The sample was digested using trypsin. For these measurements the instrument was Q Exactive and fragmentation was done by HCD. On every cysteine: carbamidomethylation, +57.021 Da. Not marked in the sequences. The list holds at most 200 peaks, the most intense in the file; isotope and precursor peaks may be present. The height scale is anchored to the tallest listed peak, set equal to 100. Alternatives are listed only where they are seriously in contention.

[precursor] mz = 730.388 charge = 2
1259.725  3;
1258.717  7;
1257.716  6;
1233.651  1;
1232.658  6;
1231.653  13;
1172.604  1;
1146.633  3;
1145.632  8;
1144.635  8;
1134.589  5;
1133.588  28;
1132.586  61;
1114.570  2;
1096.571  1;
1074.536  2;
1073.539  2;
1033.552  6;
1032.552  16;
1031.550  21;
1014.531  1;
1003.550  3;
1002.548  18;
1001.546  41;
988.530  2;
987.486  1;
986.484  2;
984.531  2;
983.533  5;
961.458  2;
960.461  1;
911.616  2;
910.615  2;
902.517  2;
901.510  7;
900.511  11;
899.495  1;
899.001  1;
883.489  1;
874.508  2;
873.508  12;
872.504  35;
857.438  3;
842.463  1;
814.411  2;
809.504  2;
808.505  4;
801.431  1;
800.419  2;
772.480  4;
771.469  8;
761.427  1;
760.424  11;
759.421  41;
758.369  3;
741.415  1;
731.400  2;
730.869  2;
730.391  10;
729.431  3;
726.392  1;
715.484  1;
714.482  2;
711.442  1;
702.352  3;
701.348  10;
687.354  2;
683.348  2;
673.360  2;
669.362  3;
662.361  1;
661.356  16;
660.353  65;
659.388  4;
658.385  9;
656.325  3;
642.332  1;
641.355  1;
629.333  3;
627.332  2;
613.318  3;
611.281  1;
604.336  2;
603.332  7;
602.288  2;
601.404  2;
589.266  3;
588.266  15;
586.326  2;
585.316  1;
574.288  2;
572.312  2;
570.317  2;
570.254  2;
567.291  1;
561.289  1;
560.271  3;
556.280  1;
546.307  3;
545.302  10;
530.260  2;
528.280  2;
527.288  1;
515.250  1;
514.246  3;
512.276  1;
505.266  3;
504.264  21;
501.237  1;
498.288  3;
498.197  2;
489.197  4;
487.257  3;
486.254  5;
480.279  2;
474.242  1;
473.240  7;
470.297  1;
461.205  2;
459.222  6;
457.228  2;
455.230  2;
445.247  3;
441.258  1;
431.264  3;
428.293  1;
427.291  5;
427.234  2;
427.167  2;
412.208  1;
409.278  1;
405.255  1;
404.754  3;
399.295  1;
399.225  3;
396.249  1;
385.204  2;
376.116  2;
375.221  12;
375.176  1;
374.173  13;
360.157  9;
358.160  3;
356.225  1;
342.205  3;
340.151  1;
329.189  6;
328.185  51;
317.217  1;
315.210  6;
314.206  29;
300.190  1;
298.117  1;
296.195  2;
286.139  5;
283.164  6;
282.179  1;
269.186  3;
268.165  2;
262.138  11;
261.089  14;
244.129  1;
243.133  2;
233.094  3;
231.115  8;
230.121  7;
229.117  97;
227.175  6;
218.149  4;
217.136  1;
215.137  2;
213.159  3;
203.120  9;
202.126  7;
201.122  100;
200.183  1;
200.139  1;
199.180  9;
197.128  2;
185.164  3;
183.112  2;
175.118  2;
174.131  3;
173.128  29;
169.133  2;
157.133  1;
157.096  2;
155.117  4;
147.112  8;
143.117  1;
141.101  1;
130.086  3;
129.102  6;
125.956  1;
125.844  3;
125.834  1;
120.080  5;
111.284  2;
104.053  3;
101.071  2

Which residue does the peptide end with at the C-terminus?
K = lysine.

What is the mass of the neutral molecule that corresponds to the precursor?
A neutral mass of 1458.761 Da follows from (m/z − 1.00728) × 2.

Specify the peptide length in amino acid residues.
13 amino acid residues.

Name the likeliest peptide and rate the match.
1. DLVMELVGVELDK	secure, 99%

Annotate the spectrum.
201.122 a_2, 229.117 b_2, 660.353 y_6, 1132.586 y_10, 328.185 b_3, 1001.546 y_9, 759.421 y_7, 872.504 y_8, 1133.588 y_10 iso1, 504.264 y_4, 1002.548 y_9 iso1, 661.356 y_6 iso1, 588.266 b_5, 261.089 int. ME, 374.173 int. MEL, 1231.653 y_11, 375.221 y_3, 873.508 y_8 iso1, 760.424 y_7 iso1, 262.138 y_2, 701.348 b_6, 203.120 int. VM-CO, 360.157 int. VME, 231.115 int. VM, 147.112 y_1, 603.332 y_5, 230.121 b_2 iso1, 473.240 int. LVME, 202.126 a_2 iso1, 459.222 b_4, 1232.658 y_11 iso1, 329.189 b_3 iso1, 129.102 y_1-H2O, 1134.589 y_10 iso2, 486.254 y_4-H2O, 286.139 int. GVE, 983.533 y_9-H2O, 505.266 y_4 iso1, 130.086 y_1-NH3, 399.225 int. ELVG, 560.271 a_5, 702.352 b_6 iso1, 487.257 y_4-H2O iso1, 233.094 int. ME-CO, 589.266 b_5 iso1, 213.159 int. LV, 104.053 imm M, 185.164 int. LV-CO, 358.160 int. ELD, 1003.550 y_9 iso2, 857.438 b_8, 984.531 y_9-H2O iso1, 457.228 int. VELD, 243.133 int. EL, 800.419 b_7, 673.360 a_6, 215.137 int. EL-CO, 604.336 y_5 iso1, 157.096 int. VG, 570.254 b_5-H2O, 1114.570 y_10-H2O, 385.204 int. VGVE, 874.508 y_8 iso2, 761.427 y_7 iso2, 244.129 y_2-H2O, 375.176 int. MEL iso1, 662.361 y_6 iso2, 474.242 int. LVME iso1, 585.316 y_5-H2O, 741.415 y_7-H2O, 300.190 a_3, 1233.651 y_11 iso2, 340.151 int. ELD-H2O

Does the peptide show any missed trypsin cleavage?
Count: 0.

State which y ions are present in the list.
y1, y2, y3, y4, y5, y6, y7, y8, y9, y10 and y11.